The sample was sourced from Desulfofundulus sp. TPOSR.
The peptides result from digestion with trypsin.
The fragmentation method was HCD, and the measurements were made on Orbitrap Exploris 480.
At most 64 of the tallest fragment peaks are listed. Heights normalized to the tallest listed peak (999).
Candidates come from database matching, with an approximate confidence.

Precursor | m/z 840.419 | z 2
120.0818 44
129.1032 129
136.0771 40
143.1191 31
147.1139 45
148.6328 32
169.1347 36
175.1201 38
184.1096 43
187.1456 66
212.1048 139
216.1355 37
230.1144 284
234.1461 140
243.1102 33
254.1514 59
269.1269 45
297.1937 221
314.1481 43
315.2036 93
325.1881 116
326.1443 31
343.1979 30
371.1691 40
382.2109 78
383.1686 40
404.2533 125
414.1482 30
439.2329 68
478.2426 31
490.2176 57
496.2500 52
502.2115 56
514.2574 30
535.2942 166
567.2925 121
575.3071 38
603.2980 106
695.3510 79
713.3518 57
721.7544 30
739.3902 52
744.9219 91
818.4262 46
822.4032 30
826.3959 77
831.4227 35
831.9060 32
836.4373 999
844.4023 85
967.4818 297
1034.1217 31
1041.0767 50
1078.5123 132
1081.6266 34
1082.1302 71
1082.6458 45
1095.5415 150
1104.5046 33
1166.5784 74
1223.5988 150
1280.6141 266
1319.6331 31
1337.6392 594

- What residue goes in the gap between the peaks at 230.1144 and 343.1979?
  Observed 113.0835, residue mass 113.0841, matched to leucine or isoleucine (L/I).

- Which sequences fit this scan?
  AGTIGGGAQMPGFMGISK (0.99)

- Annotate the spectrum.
  120.0818 [F immonium], 129.1032 [y1-H2O], 147.1139 [y1], 212.1048 [b3-H2O], 216.1355 [y2-H2O], 230.1144 [b3], 234.1461 [y2], 243.1102 [int(GGGA)], 314.1481 [int(GGAQ)], 315.2036 [a4], 325.1881 [b4-H2O], 343.1979 [b4], 382.2109 [b5-H2O], 404.2533 [y4], 439.2329 [b6-H2O], 490.2176 [int(PGFMG)], 496.2500 [b7-H2O], 535.2942 [y5], 567.2925 [b8-H2O], 603.2980 [y12-H2O^2+], 695.3510 [b9-H2O], 739.3902 [y7], 818.4262 [y8-H2O], 826.3959 [b10-H2O], 831.4227 [precursor-H2O^2+], 831.9060 [precursor-NH3^2+], 836.4373 [y8], 844.4023 [b10], 967.4818 [y9], 1078.5123 [y10-NH3], 1095.5415 [y10], 1166.5784 [y11], 1223.5988 [y12], 1280.6141 [y13], 1319.6331 [y14-H2O], 1337.6392 [y14]

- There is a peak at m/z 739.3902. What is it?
  m/z 739.3902 represents y7, namely the last 7 residues (GFMGISK), charge 1+.

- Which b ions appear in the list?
  b3, b4 and b10.

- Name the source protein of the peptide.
  CO-methylating acetyl-CoA synthase (cdhC, A0A6N7IV95, Desulfofundulus thermobenzoicus), residues 630 to 647 (shared; other genes: 2).

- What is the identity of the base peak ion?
  The signal at m/z 836.4373 corresponds to y8, namely the last 8 residues (PGFMGISK), charge 1+.